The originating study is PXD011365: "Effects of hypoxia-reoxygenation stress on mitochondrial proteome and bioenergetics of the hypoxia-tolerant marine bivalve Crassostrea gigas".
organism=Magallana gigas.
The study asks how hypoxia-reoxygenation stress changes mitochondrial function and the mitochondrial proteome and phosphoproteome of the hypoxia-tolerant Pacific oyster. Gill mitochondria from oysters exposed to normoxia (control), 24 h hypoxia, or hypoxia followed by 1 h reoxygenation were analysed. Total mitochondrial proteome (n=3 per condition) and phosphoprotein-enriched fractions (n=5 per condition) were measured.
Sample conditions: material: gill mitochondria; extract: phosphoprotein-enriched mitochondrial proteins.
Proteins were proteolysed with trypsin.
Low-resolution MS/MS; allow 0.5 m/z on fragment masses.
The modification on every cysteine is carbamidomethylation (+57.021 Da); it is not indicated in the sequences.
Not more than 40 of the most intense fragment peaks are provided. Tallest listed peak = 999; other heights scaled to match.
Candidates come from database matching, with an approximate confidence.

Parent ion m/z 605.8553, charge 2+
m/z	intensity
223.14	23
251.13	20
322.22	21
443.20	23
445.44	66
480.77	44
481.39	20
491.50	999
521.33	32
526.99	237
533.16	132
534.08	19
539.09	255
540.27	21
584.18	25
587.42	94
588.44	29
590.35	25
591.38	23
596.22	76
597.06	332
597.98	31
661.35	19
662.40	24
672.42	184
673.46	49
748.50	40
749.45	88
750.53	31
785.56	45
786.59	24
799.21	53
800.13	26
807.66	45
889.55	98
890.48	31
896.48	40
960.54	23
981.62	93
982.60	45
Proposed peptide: GTAPVIPISDIK
Certainty: high
Competing matches: n/a
Elemental formula: C55H95N13O17
Theoretical neutral mass: 1209.6969 Da
Mass error: -0.7 ppm
Bonds covered: 5 of 11
Measured neutral mass: 1209.696 Da
Stretches of unproven order: G1-T2, P4-V5, P7-I8, S9-K12
Peak assignments:
* 491.50 = y9^2
* 521.33 = b6-18
* 526.99 = y10^2
* 597.06 = precursor-18^2
* 672.42 = y6
* 673.46 = y6 isotope
* 749.45 = b8
* 750.53 = b8 isotope
* 785.56 = y7
* 786.59 = y7 isotope
* 981.62 = y9
* 982.60 = y9 isotope